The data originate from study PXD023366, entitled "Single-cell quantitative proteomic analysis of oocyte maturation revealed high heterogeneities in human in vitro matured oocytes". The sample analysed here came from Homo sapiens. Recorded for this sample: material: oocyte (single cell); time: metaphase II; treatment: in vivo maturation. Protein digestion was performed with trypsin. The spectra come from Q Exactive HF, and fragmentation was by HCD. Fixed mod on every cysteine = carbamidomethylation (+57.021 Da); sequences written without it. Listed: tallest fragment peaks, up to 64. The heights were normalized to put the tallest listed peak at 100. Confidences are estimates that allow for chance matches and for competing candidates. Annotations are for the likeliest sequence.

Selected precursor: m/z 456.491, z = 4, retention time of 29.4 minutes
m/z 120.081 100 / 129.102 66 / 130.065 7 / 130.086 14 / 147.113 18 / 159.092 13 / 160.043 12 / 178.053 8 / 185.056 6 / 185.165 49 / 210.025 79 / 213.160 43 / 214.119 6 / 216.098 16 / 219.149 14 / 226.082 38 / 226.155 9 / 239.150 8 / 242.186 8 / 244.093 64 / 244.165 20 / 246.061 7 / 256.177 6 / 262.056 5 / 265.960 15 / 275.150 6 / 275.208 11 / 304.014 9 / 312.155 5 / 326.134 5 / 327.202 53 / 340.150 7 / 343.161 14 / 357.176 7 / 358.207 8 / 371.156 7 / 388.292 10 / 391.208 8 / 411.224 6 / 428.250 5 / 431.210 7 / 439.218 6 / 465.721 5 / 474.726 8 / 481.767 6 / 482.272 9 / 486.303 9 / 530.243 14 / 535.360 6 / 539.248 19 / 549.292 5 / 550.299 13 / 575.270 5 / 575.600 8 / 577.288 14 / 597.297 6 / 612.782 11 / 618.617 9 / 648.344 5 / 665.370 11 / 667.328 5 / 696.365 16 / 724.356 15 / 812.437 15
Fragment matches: 120.081: F immonium, 129.102: y1-H2O, 130.086: y1-NH3, 147.113: y1, 159.092: W immonium, 226.155: y2-H2O, 244.165: y2, 358.207: y3, 391.208: b3, 431.210: b6^2+, 465.721: b7-H2O^2+, 474.726: b7^2+, 481.767: y8^2+, 486.303: y4, 530.243: b8-H2O^2+, 539.248: b8^2+, 549.292: a4, 550.299: y9^2+, 577.288: b4, 612.782: b9^2+, 696.365: a5, 724.356: b5
Call: RFSWFHSEFLKNPK
Assignment confidence: almost certain
Formula: C88H123N23O20
Calculated mass: 1821.9315 Da
Intensity explained: 39%
Bond coverage: 11 of 13
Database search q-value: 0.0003
Neutral mass: 1821.935 Da
Order taken from the database: R1-S3